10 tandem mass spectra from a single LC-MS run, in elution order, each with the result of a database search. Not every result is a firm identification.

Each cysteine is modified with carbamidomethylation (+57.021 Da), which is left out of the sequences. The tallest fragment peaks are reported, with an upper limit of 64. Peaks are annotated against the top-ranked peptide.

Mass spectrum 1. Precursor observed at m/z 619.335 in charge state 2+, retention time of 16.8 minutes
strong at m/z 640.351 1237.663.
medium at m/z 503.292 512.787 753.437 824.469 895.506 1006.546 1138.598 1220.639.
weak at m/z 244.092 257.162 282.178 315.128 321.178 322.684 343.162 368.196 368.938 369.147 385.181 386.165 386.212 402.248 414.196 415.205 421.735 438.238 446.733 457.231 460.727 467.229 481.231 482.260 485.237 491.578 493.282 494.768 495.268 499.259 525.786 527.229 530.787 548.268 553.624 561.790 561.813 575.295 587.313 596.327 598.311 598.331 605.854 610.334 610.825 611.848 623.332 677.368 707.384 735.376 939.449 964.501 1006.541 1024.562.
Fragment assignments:
- y(4), 402.248
- y(5), 503.292
- y(6), 640.351
- y(7), 753.437
- y(8), 824.469
- y(9), 895.506
- y(11), 1138.598
- b(3), 343.162
- b(4), 414.196
- b(5), 485.237
- b(6), 598.311
- b(7), 735.376
- b(7)^2, 368.196
- b(10), 964.501
- y(2)-NH3, 257.162
- y(6)-NH3, 623.332
- y(10)-NH3, 1006.541
- b(5)-H2O, 467.229
- a(7), 707.384
- prec-H2O^2, 610.334
- prec-NH3^2, 610.825
- prec, 1237.663
- DQ internal, 244.092
- DQA internal, 315.128
- DQAA internal, 386.165
Top candidate: VDQAALHTAGVR
Assignment confidence: very strong
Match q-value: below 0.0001

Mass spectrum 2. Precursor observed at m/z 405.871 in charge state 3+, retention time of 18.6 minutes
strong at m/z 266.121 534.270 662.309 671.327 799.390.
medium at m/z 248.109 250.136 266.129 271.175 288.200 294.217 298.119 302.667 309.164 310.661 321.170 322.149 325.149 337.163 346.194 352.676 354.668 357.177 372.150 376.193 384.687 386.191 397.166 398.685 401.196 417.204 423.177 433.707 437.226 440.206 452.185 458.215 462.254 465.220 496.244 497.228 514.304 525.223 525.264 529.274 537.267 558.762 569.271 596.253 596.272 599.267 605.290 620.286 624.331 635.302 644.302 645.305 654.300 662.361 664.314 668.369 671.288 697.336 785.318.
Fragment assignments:
- y(6), 534.270
- y(7), 671.327
- y(9), 799.390
- y(12)^2, 558.762
- y(7)-NH3, 654.300
- b(7)-H2O, 664.314
- GAHA internal, 337.163
- MGAH internal, 397.166
Top candidate: VSVMGAHAGAMGK
Assignment confidence: strong
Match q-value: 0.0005
From protein: DNA recombination protein RmuC homolog (CCNA_00272, A0A0H3C465)

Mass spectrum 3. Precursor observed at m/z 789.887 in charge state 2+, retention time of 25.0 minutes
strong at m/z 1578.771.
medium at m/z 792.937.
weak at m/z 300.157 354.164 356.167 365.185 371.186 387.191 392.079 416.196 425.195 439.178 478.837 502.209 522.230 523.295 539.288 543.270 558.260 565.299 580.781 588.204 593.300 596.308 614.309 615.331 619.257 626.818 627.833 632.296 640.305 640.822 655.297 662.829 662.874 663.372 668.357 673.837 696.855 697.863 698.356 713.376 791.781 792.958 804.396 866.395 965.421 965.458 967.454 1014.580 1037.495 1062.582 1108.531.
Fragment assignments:
- y(3), 365.185
- y(5), 565.299
- y(8), 866.395
- y(9), 965.458
- y(12)^2, 640.305
- y(13)^2, 696.855
- b(3), 300.157
- b(5), 543.270
- b(6), 614.309
- b(7), 713.376
- b(11)^2, 558.260
- b(6)-H2O, 596.308
- prec, 1578.771
Top candidate: GEIDKAVADDTVSMK
Assignment confidence: very strong
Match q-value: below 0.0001
From protein: Ubiquinol-cytochrome c reductase iron-sulfur subunit (CCNA_00505, A0A0H3C5K1)

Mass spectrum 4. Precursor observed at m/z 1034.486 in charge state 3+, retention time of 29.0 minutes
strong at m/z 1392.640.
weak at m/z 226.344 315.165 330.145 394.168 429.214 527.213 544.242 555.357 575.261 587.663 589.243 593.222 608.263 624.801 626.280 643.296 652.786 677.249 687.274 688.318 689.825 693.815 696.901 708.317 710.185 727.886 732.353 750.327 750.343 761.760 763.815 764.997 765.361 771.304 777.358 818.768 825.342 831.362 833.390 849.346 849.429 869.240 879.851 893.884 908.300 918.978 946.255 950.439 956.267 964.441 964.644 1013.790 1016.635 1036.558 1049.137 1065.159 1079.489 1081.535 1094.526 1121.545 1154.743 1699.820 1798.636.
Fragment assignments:
- y(12), 1392.640
- b(7), 750.343
- b(18)^2, 964.441
- y(11)-NH3^2, 652.786
- y(12)-NH3^2, 688.318
Top candidate: VFGMLDSGEFGPWGTKAFASVSYQNYDK
Assignment confidence: weak

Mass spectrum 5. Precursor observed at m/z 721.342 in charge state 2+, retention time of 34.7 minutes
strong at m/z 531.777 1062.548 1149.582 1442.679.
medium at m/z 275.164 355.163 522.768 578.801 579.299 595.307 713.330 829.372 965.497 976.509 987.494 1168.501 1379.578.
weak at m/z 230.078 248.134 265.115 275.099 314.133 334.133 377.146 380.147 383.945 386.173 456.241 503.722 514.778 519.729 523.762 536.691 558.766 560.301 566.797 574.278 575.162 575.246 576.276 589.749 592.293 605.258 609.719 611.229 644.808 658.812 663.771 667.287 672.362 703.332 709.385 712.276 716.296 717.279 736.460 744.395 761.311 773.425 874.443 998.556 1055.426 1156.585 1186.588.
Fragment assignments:
- y(5), 595.307
- y(8), 965.497
- y(9), 1062.548
- y(9)^2, 531.777
- y(10), 1149.582
- b(3), 380.147
- y(9)-H2O^2, 522.768
- b(6)-H2O, 716.296
- b(6)-NH3, 717.279
- b(7)-H2O, 829.372
- SPE internal, 314.133
- PEQ internal, 355.163
Top candidate: EYSPEQLTAFEK
Assignment confidence: strong
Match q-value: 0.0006
From protein: Cytoplasmic membrane maltose transporter malY (malY, A0A0H3C9M4)

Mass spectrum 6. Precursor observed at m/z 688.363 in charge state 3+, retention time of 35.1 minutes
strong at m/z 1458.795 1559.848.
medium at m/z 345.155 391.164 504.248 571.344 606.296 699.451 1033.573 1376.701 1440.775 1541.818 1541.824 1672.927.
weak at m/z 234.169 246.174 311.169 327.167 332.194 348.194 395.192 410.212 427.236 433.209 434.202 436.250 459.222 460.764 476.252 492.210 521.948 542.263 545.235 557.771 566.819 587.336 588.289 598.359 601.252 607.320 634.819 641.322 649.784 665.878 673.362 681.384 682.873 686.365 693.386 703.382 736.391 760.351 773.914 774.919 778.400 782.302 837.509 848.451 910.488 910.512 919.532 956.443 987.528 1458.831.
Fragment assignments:
- y(5), 571.344
- y(6), 699.451
- y(8), 919.532
- y(9), 1033.573
- y(10)^2, 566.819
- y(12)^2, 681.384
- y(13), 1458.795
- y(14), 1559.848
- y(15), 1672.927
- y(16)^2, 910.512
- b(4), 391.164
- b(5), 504.248
- y(13)-H2O, 1440.775
- y(14)-H2O, 1541.824
- a(5), 476.252
- TPQ internal, 327.167
Top candidate: GDAFITPQTVNGYKPEVVK
Assignment confidence: very strong
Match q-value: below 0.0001
From protein: TonB-dependent receptor (CCNA_00338, A0A0H3C5N1)

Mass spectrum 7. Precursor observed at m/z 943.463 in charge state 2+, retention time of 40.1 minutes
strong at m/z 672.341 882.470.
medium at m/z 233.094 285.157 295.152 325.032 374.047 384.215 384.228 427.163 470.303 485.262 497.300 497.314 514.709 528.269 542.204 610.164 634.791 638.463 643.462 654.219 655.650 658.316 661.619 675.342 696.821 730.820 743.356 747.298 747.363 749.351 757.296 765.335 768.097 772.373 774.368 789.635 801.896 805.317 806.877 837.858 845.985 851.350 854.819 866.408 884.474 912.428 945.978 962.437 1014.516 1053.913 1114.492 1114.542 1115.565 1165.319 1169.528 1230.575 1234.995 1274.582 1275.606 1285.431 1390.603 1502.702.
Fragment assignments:
- y(6), 672.341
- y(8), 882.470
- y(10), 1114.542
- y(11), 1274.582
- y(13), 1502.702
- b(3), 285.157
- b(4), 384.228
- b(5), 497.314
- b(7), 772.373
Top candidate: NVAVIDCTMPLPAEEAR
Assignment confidence: strong
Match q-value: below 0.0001
From protein: Glutamate synthase [NADPH] large chain (gltB, A0A0H3CDU5)

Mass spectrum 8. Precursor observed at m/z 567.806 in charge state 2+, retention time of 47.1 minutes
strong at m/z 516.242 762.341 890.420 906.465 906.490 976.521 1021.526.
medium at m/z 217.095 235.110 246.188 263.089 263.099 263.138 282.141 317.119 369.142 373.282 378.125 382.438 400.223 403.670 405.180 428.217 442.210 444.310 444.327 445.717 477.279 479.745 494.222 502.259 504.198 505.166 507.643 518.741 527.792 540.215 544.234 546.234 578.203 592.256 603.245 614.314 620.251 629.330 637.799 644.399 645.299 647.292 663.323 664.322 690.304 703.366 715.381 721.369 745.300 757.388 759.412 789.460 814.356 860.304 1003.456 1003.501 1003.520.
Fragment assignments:
- y(3), 373.282
- y(4), 444.310
- y(6), 644.399
- y(7), 759.412
- y(8), 906.490
- y(9), 1021.526
- b(5), 620.251
- b(7), 762.341
- b(8), 890.420
- b(8)^2, 445.717
- b(9), 1003.501
- b(9)^2, 502.259
- a(5), 592.256
Top candidate: LDFDEAAKIL
Assignment confidence: very strong
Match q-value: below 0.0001
From protein: Putative NADH dehydrogenase/NAD(P)H nitroreductase CCNA_00059 (CCNA_00059, B8GXF0)

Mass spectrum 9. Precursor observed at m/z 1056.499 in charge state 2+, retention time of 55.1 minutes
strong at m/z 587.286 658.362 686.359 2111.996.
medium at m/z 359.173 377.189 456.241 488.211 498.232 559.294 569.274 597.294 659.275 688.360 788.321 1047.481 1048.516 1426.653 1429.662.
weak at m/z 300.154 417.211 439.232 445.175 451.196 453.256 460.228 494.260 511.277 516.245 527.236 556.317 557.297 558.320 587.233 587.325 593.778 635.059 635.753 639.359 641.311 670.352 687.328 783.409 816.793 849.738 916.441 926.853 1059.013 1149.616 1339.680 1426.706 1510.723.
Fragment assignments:
- y(5), 639.359
- y(12), 1426.653
- b(4), 359.173
- b(5), 488.211
- b(6), 587.286
- b(7), 686.359
- b(8), 783.409
- b(6)-H2O, 569.274
- a(6), 559.294
- a(7), 658.362
- prec-H2O^2, 1047.481
- prec, 2111.996
- VAE internal, 300.154
- PMDT internal, 445.175
Top candidate: MGVAEVVPMDTDLDFTFPK
Assignment confidence: strong
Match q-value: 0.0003
From protein: Phosphomannomutase/phosphoglucomutase (CCNA_02347, A0A0H3CAF5)

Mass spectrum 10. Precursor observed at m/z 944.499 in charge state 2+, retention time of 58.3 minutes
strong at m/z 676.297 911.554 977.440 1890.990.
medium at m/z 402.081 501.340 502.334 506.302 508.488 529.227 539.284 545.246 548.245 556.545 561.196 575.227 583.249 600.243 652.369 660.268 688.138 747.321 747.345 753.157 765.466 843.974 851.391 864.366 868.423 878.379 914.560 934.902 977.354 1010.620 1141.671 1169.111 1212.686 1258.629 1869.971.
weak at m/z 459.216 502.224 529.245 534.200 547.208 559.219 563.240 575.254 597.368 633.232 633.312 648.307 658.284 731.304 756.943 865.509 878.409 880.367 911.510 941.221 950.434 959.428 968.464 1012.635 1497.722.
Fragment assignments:
- y(4), 501.340
- y(8), 911.554
- y(9), 1010.620
- y(10), 1141.671
- y(11), 1212.686
- b(7), 676.297
- b(8), 747.321
- b(9), 878.379
- b(10), 977.440
- b(13), 1258.629
- b(6)-H2O, 529.245
- b(7)-H2O, 658.284
- b(10)-H2O, 959.428
- b(15)-H2O, 1497.722
- PALEQ internal, 539.284
- PALEQI internal, 652.369
Top candidate: FGLDGGEAMVPALEQIIK
Assignment confidence: strong
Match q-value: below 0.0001
From protein: 2-oxoglutarate dehydrogenase E1 component (sucA, A0A0H3C4B5)

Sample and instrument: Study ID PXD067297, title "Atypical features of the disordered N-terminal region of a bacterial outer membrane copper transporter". Sample species: Caulobacter vibrioides NA1000. Sample details: strain: NA1000; medium: PYE. Digestion was done with trypsin. Note that the instrument was timsTOF Pro.